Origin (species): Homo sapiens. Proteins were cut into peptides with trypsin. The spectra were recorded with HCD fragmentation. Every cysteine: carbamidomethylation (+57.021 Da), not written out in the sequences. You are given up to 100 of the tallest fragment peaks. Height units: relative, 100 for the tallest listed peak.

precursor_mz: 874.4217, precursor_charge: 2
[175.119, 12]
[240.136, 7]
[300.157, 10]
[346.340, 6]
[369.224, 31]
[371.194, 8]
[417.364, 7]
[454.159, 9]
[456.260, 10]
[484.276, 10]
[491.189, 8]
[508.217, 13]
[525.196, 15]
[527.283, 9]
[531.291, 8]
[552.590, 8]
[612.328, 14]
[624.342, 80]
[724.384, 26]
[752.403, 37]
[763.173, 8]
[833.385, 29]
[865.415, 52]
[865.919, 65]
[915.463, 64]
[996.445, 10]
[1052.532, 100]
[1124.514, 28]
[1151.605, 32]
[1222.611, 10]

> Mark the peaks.
* 175.119 = y1
* 369.224 = y3
* 456.260 = y4
* 624.342 = y6
* 752.403 = y7
* 915.463 = y8
* 1052.532 = y9
* 1151.605 = y10
* 1222.611 = y11
* 724.384 = y14 2+
* 833.385 = b9
* 996.445 = b10
* 1124.514 = b11
* 508.217 = b6-H2O
* 865.415 = parent-H2O 2+
* 865.919 = parent-NH3 2+
* 240.136 = int. PAA

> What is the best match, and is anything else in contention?
EGNGPAAVHYQPASPPR (0.90)